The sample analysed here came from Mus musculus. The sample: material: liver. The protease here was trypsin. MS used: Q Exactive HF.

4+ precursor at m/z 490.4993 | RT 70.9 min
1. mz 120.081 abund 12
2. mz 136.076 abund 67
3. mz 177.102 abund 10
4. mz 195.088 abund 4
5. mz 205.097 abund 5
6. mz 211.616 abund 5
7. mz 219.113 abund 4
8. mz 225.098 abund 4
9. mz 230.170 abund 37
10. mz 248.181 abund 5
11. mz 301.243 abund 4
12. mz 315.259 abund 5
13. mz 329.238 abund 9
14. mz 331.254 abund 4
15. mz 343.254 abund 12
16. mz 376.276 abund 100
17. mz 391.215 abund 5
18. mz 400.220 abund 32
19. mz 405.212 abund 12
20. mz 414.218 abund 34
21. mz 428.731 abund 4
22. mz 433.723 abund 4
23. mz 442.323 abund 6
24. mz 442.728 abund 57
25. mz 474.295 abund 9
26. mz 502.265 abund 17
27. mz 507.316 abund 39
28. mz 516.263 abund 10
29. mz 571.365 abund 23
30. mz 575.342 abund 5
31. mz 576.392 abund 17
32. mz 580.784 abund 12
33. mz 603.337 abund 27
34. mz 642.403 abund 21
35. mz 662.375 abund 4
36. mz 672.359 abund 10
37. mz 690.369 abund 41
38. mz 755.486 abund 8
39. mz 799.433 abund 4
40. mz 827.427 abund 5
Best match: [TMT6plex]-LMESHGFEEYMK[TMT6plex] (0.99)
Modified residues: a TMT 6/10/11-plex tag on the N-terminus and a TMT 6/10/11-plex tag on K12 | Monoisotopic mass: 1957.9684 Da | Protein's organism: Mus musculus | Measured neutral mass: 1957.968 Da | Residues whose order the peaks leave open: E9-Y10
Peaks accounted for: 376.276 is y1, 136.076 is immonium Y, 442.728 is b6^2+, 690.369 is b4, 507.316 is y2, 230.170 is cleaved tag, 414.218 is b5^2+, 603.337 is b3, 120.081 is immonium F, 580.784 is b8^2+, 343.254 is b1, 405.212 is b5-H2O^2+, 516.263 is b7^2+, 672.359 is b4-H2O, 177.102 is internal GF-CO, 474.295 is b2, 205.097 is internal GF, 315.259 is a1, 827.427 is b5, 575.342 is a3, 662.375 is a4, 433.723 is b6-H2O^2+, 799.433 is a5, 225.098 is internal SH, 195.088 is internal HG